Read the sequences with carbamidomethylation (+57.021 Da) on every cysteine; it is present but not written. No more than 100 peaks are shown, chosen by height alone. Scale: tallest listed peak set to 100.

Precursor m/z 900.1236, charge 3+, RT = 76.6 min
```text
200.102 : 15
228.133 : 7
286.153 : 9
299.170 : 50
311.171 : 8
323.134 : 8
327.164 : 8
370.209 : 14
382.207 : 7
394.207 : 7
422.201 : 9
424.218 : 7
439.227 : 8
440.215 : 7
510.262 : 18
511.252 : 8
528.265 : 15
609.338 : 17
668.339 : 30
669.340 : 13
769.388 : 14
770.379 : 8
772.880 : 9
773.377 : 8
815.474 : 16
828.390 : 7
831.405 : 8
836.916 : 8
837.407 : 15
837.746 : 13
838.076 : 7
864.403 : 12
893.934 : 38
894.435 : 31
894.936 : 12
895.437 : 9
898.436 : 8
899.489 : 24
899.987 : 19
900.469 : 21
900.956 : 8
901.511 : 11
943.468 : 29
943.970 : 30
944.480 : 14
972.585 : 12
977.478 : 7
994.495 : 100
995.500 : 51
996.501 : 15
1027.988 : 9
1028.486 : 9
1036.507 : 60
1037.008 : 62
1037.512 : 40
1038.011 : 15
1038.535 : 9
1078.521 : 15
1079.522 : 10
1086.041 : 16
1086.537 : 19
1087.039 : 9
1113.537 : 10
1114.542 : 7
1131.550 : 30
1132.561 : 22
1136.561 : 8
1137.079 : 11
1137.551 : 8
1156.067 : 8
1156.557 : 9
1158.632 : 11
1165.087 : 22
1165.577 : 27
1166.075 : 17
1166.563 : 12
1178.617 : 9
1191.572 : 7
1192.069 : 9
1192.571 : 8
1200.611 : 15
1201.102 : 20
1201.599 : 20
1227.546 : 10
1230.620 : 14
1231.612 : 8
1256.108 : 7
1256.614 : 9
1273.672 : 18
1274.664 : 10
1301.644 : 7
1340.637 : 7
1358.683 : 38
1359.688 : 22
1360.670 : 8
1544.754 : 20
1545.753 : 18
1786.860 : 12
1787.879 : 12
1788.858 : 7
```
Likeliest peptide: AVQAGTVWVNQWGAVHPQTPFGGYK
Confidence in the match: firm
Other candidates: none
PTMs: none
Chemical formula: C126H180N34O33
Theoretical neutral mass: 2697.3452 Da
Intensity explained: 73%
Bonds covered: 18 of 24
Measured neutral mass: 2697.349 Da
Stretches of unproven order: A1-Q3, P17-Q18, G22-K25
What each peak is: 200.102 -> QA internal, 228.133 -> VQ internal, 286.153 -> y5++, 299.170 -> b3, 327.164 -> PQT internal, 370.209 -> b4, 424.218 -> y4, 440.215 -> y8-H2O++, 510.262 -> b6-H2O, 511.252 -> b6-NH3, 609.338 -> b7-H2O, 668.339 -> y6, 669.340 -> y6 isotope, 769.388 -> y7, 772.880 -> y14++, 773.377 -> y14++ isotope, 828.390 -> y15-NH3++, 836.916 -> y15++, 893.934 -> y16++, 894.435 -> y16++ isotope, 894.936 -> y16++ 2nd isotope, 895.437 -> y16++ 3rd isotope, 943.468 -> y17++, 943.970 -> y17++ isotope, 944.480 -> y17++ 2nd isotope, 977.478 -> y9-NH3, 994.495 -> y9, 995.500 -> y9 isotope, 996.501 -> y9 2nd isotope, 1027.988 -> y18-NH3++, 1028.486 -> y18-NH3++ isotope, 1036.507 -> y18++, 1037.008 -> y18++ isotope, 1037.512 -> y18++ 2nd isotope, 1038.011 -> y18++ 3rd isotope, 1086.041 -> y19++, 1086.537 -> y19++ isotope, 1087.039 -> y19++ 2nd isotope, 1113.537 -> y10-H2O, 1114.542 -> y10-H2O isotope, 1131.550 -> y10, 1132.561 -> y10 isotope, 1136.561 -> y20++, 1137.551 -> b11-NH3, 1156.067 -> y21-H2O++, 1165.087 -> y21++, 1191.572 -> y22-H2O++, 1192.069 -> y22-H2O++ isotope, 1192.571 -> y22-H2O++ 2nd isotope, 1200.611 -> y22++, 1201.102 -> y22++ isotope, 1201.599 -> y22++ 2nd isotope, 1230.620 -> y11, 1256.108 -> y23-NH3++, 1256.614 -> y23-NH3++ isotope, 1301.644 -> y12, 1358.683 -> y13, 1359.688 -> y13 isotope, 1544.754 -> y14, 1545.753 -> y14 isotope, 1786.860 -> y16, 1787.879 -> y16 isotope

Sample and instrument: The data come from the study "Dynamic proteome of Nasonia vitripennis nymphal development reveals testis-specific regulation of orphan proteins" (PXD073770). The biological source of the sample is Nasonia vitripennis. The proteins were cleaved with trypsin. MS/MS acquired on Q Exactive HF.